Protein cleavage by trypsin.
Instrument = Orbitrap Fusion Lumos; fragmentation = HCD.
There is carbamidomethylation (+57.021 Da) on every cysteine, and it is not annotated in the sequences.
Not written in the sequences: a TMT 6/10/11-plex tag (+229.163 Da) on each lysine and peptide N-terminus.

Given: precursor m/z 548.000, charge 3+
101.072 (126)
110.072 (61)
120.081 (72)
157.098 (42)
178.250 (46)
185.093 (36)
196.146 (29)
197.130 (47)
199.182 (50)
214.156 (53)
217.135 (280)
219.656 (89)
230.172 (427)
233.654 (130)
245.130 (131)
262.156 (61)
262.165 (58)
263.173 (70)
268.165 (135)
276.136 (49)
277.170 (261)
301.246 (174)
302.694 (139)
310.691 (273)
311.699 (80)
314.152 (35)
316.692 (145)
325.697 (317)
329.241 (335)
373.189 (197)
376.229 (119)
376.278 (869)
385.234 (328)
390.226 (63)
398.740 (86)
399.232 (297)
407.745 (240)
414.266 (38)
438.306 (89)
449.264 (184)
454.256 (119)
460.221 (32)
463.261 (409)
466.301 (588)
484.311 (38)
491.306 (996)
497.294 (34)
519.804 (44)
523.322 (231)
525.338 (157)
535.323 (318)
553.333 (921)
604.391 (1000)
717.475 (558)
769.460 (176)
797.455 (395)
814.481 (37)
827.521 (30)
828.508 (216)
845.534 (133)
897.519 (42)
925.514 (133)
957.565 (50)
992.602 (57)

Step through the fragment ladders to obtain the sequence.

Precursor m/z 548.000 at 3+ works out to 1640.978 Da neutral mass.

From the C-terminus, the y series, with water plus one proton (19.018) as its origin:
y1 376.278: +357.260 = K(+229.16)
y2 491.306: +115.028 = D
y3 604.391: +113.085 = L/I
y4 717.475: +113.084 = L/I
y5 845.534: +128.059 = Q
y6 992.602: +147.068 = F
Remaining mass between the last y ion and MH+: 649.38 = residues left unassigned

From a start of one proton (1.007), the b ions read from the N-terminal end:
b1 329.241: +328.234 = V with the terminal +229.16
b2 466.301: +137.060 = H
b3 553.333: +87.032 = S
b5 797.455: +244.122 = possibly F + P, or L/I + M
b6 925.514: +128.059 = Q

Across the two ladders, b 553.333 to the complement of y 992.602: 97.06 = P

Match = VHSPFQLLDK, mass (calc.) = 1640.966 Da. Note that the steps do not separate L from I.

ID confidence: firm, 99%
Peaks accounted for: y1+ at 376.28, y2+ at 491.31, y3+ at 604.39, y4+ at 717.48, y5+ at 845.53, y6+ at 992.60, b1+ at 329.24, b2+ at 466.30, b2++ at 233.65, b3+ at 553.33, b3++ at 277.17, b4++ at 325.70, b5+ at 797.46, b5++ at 399.23, b6+ at 925.51, b6++ at 463.26, b7++ at 519.80, y5-H2O+ at 827.52, y5-NH3+ at 828.51, y5-H2O++ at 414.27, b3-H2O+ at 535.32, b3-H2O++ at 268.17, b4-H2O++ at 316.69, b5-H2O++ at 390.23, b6-H2O++ at 454.26, a1+ at 301.25, a2+ at 438.31, a3+ at 525.34, a5+ at 769.46, a6+ at 897.52, int SP-CO at 157.10, int SP at 185.09, int PF-CO at 217.14, int PF at 245.13, int FQ at 276.14, int PFQ at 373.19, int SPFQ at 460.22, imm Q at 101.07, imm H at 110.07, imm F at 120.08, intact tag at 230.17